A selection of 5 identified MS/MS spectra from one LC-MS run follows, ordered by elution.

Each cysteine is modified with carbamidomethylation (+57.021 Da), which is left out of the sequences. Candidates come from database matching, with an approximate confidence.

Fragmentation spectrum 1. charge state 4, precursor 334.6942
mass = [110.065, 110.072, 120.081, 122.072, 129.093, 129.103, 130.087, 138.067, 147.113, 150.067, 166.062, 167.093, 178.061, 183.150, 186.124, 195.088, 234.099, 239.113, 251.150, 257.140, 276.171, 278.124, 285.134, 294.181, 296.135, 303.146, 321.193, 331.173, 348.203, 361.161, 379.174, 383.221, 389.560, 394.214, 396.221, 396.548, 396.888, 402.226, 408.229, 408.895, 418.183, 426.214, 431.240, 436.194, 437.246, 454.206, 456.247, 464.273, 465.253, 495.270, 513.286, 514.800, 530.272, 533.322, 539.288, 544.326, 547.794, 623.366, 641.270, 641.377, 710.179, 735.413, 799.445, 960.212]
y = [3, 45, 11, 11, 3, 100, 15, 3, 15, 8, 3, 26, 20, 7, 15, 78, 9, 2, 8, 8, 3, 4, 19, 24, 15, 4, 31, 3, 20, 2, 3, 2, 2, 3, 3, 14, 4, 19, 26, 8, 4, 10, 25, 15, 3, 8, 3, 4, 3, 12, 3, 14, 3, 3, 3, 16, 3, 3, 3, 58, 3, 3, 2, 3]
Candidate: IGHTTGKPLHFK [confident, 99%]
Modifications: none
Elemental formula: C62H98N18O15
Peaks accounted for:
110.072 imm(H)
120.081 imm(F)
129.103 y1-H2O
130.087 y1-NH3
147.113 y1
276.171 y7+++
278.124 internal GHT-H2O
294.181 y2
296.135 internal GHT
321.193 y5++
348.203 b10+++
408.229 y11+++
431.240 y3
464.273 y8++
495.270 internal PLHF
513.286 b10-NH3++
514.800 y9++
544.326 y4
641.377 y5

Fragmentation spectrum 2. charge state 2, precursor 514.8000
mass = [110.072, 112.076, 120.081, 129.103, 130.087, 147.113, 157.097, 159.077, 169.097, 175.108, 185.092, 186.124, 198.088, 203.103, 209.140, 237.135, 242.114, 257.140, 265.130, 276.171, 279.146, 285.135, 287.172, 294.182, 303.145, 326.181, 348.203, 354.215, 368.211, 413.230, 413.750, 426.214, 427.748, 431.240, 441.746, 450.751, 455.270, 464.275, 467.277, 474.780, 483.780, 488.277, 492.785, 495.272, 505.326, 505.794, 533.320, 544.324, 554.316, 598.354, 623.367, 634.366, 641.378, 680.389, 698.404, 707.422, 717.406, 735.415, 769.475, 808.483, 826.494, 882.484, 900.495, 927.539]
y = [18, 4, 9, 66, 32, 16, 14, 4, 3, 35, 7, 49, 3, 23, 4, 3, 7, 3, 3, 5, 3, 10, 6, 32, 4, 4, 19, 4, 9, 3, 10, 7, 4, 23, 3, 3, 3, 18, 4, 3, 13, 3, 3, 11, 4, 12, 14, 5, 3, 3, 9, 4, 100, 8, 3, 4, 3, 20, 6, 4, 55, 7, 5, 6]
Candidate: TTGKPLHFK [confident, 99%]
Modifications: none
Elemental formula: C48H77N13O12
Peaks accounted for:
110.072 imm(H)
120.081 imm(F)
129.103 y1-H2O
130.087 y1-NH3
147.113 y1
159.077 internal TG
175.108 a2
185.092 b2-H2O
186.124 internal GK
203.103 b2
242.114 b3-H2O
257.140 internal HF-CO
276.171 y2-H2O
285.135 internal HF
287.172 internal TGK
294.182 y2
348.203 internal PLH
368.211 b7++
413.230 y3-H2O
413.750 y7++
431.240 y3
441.746 b8++
455.270 y8-H2O++
464.275 y8++
495.272 internal PLHF
505.794 precursor-H2O++
544.324 y4
598.354 b6
641.378 y5
707.422 a7
717.406 b7-H2O
735.415 b7
769.475 y6
826.494 y7
882.484 b8
927.539 y8

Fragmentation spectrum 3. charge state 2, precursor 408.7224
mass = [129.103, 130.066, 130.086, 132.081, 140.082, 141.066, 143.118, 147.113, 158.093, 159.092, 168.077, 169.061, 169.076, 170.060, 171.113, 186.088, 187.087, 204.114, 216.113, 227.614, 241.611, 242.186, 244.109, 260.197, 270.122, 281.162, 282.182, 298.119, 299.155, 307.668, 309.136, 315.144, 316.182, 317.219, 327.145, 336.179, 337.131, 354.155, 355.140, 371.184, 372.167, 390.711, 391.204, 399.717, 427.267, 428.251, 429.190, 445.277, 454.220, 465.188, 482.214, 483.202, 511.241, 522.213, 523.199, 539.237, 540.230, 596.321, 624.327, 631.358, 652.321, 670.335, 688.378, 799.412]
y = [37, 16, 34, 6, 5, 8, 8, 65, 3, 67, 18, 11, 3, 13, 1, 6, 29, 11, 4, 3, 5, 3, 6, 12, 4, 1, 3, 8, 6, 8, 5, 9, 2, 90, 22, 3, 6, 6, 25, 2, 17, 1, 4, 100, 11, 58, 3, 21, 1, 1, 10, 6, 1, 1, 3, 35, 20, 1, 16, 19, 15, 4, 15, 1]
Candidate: QGWQGLK [confident, 99%]
Modifications: none
Elemental formula: C37H57N11O10
Peaks accounted for:
129.103 y1-H2O
130.086 y1-NH3
143.118 internal GL-CO
147.113 y1
158.093 a2
159.092 imm(W)
168.077 b2-H2O
169.061 b2-NH3
171.113 internal GL
186.088 b2
216.113 internal GW-CO
242.186 y2-H2O
244.109 internal GW
260.197 y2
307.668 y5-NH3++
315.144 internal WQ
316.182 y5++
317.219 y3
336.179 y6-NH3++
354.155 b3-H2O
355.140 b3-NH3
372.167 b3
399.717 precursor-H2O++
427.267 y4-H2O
428.251 y4-NH3
429.190 internal GWQG
445.277 y4
482.214 b4-H2O
483.202 b4-NH3
539.237 b5-H2O
631.358 y5
652.321 b6-H2O
670.335 b6
688.378 y6

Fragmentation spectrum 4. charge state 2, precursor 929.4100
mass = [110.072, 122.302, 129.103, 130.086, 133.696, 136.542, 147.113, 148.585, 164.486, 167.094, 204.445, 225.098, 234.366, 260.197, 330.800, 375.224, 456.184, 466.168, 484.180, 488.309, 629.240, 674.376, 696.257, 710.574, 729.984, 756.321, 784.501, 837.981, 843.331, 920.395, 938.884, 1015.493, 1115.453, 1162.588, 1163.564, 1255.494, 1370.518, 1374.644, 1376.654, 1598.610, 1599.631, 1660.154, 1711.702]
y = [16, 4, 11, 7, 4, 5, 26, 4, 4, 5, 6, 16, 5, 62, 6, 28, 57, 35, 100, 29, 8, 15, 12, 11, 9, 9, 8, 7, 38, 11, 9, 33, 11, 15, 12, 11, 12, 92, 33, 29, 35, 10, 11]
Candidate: SGDSHPDFPEDADIDLK [confident, 99%]
Modifications: none
Elemental formula: C79H116N20O32
Peaks accounted for:
110.072 imm(H)
129.103 y1-H2O
130.086 y1-NH3
147.113 y1
225.098 internal SH
260.197 y2
375.224 y3
456.184 a5
466.168 b5-H2O
484.180 b5
488.309 y4
674.376 y6
696.257 b7
843.331 b8
920.395 precursor-H2O++
1015.493 y9
1255.494 b12
1370.518 b13
1374.644 y12
1598.610 b15
1711.702 b16

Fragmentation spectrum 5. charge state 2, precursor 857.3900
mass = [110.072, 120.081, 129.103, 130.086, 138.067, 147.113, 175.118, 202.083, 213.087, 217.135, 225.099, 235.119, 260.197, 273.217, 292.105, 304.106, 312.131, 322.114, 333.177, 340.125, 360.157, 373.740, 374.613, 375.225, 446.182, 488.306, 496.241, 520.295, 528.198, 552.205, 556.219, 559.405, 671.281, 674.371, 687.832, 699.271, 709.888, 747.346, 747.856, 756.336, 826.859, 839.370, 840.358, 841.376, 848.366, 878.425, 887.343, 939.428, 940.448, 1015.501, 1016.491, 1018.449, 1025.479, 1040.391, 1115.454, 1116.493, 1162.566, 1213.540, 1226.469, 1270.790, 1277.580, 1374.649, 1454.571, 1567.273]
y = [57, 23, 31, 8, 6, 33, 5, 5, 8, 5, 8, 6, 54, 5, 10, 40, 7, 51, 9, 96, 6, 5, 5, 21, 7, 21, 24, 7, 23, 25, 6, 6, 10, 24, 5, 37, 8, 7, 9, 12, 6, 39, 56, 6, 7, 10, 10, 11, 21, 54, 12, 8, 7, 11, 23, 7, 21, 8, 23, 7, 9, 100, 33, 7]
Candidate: DSHPDFPEDADIDLK [confident, 99%]
Modifications: none
Elemental formula: C74H108N18O29
Peaks accounted for:
110.072 imm(H)
120.081 imm(F)
129.103 y1-H2O
130.086 y1-NH3
147.113 y1
213.087 internal PD
225.099 internal SH
235.119 internal HP
260.197 y2
312.131 a3
322.114 b3-H2O
340.125 b3
360.157 internal PDF
375.225 y3
488.306 y4
528.198 internal PEDAD
552.205 b5
556.219 b10++
671.281 a6
674.371 y6
687.832 y12++
699.271 b6
747.346 y13-H2O++
747.856 y13-NH3++
848.366 precursor-H2O++
1015.501 y9
1040.391 b9
1162.566 y10
1226.469 b11
1277.580 y11
1374.649 y12
1454.571 b13

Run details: Sample origin: Homo sapiens. The spectra were recorded with HCD fragmentation.